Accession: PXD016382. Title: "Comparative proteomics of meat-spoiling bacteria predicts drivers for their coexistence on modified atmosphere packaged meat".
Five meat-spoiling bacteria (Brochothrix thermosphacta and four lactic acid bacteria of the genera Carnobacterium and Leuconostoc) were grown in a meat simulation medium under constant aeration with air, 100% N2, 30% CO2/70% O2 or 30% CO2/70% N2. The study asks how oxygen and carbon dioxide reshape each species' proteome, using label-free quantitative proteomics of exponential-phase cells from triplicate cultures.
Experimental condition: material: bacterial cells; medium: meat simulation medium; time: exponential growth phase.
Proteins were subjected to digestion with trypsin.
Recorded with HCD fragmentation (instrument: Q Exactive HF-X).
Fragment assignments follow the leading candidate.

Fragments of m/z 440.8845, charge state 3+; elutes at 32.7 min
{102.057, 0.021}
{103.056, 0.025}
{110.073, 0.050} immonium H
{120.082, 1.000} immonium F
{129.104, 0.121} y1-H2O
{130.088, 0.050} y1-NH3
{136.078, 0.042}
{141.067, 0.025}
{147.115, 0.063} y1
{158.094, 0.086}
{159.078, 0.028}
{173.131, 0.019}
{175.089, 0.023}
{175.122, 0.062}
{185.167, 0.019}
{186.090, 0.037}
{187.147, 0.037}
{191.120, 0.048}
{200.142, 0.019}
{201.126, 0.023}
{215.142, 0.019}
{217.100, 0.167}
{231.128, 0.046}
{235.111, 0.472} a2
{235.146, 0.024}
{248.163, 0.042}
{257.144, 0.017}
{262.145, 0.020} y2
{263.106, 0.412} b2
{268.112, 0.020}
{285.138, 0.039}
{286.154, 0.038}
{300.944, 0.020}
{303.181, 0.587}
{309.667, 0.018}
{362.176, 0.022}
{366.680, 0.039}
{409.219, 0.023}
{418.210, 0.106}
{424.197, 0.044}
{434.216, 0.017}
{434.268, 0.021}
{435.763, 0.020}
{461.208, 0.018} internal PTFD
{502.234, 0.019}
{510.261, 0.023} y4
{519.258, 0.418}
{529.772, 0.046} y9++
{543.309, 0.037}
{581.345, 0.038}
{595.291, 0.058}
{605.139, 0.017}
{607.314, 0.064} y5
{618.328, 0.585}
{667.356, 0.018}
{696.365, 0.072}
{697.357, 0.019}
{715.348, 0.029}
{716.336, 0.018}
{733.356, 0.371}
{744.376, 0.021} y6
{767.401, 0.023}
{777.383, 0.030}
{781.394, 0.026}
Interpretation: DFDAKHPTFDK - secure
Mods: none
Formula: C60H85N15O19
Precursor mass error: +12.9 ppm
Cleavages seen: 6 of 10
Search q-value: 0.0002
Likely also present: FDVTDQR (2+), giving 175.122 -> y1; 303.181 -> y2; 362.176 -> b3; 418.210 -> y3; 519.258 -> y4; 618.328 -> y5; 733.356 -> y6